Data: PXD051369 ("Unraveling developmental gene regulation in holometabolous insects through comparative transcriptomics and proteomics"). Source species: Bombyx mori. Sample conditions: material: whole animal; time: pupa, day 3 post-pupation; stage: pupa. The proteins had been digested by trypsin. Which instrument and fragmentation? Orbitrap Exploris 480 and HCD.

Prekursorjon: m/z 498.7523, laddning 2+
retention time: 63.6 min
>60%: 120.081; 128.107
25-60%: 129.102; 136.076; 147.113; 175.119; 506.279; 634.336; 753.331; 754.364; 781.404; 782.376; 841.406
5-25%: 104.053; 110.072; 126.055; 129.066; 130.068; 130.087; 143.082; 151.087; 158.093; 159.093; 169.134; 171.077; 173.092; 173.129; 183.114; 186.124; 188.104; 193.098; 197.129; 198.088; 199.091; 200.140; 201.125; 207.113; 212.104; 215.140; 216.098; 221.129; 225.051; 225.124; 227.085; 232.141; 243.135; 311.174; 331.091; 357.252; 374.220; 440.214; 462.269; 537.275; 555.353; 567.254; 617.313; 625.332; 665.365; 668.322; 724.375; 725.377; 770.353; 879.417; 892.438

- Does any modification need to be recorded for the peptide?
  No, there is none to report.

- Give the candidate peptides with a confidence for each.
  NTFQSLMR (99%)

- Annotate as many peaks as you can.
  F immonium at 120.081; y1 at 175.119; y6 at 781.404; y5 at 634.336; y4 at 506.279; a2 at 188.104; M immonium at 104.053; b2 at 216.098; y5-NH3 at 617.313; y1-NH3 at 158.093; b2-H2O at 198.088

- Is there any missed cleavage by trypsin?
  It has none.

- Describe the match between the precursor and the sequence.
  That is an error of +4.2 ppm, since the calculated m/z is 498.7502.